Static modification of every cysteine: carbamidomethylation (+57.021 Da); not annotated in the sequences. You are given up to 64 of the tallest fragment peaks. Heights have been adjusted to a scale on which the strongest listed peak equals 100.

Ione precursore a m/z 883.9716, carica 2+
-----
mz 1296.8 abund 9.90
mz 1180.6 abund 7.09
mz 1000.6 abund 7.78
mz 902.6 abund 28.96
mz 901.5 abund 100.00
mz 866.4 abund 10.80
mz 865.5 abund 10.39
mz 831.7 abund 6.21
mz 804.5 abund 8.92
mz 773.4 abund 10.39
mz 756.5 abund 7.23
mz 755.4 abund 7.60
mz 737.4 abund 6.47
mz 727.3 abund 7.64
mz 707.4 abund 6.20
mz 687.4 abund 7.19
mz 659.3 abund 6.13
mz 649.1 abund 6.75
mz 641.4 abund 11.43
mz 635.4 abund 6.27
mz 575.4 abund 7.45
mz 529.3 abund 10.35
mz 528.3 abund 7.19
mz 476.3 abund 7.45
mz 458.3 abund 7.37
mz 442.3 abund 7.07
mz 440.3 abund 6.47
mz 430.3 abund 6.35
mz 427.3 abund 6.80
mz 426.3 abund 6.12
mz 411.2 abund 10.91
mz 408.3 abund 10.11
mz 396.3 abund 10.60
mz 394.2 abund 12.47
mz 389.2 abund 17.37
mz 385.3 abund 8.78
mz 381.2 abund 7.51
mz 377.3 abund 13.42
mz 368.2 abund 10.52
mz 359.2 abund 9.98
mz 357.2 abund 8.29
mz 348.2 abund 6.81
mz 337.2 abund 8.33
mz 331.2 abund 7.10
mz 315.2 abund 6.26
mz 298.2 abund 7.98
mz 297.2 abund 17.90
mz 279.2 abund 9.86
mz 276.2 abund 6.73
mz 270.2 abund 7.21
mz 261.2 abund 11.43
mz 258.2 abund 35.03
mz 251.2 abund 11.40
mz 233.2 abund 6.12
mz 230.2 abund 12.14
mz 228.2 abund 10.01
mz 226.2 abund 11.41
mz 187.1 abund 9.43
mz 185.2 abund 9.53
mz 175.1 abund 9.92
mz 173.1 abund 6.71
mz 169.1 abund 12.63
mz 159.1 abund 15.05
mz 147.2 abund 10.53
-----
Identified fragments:
y1+: 147.2
y2+: 261.2
y6+: 707.4
y7+: 804.5
y8+: 901.5
y9+: 1000.6
y12+: 1296.8
y12++: 649.1
y14++: 755.4
b2+: 258.2
b3+: 357.2
b8+: 866.4
y8-H2O++: 442.3
a2+: 230.2
Imm-W: 159.1
y8+ iso1: 902.6
Best hit: AWVNPQAVPPGEFLNK
Conf.: very strong
Formula: C83H123N21O22
Calculated monoisotopic mass: 1765.9152 Da
Explained intensity: 40%
Organism: Trypanosoma brucei
Neutral mass: 1765.929 Da
Order not shown by the fragments: A1-W2, P5-A7, G11-L14

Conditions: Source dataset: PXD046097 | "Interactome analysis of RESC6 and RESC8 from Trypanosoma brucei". Species of origin: Trypanosoma brucei. Sample conditions: strain: procyclic form 29-13; material: mitochondrial extract; extract: streptavidin pulldown of biotinylated proteins; genotype: RESC6-TurboID, RESC14 RNAi. Proteins were subjected to digestion with trypsin. Fragmentation was carried out by HCD, with Orbitrap Fusion Lumos as the instrument. Expect fragment mass errors of up to 0.5 m/z.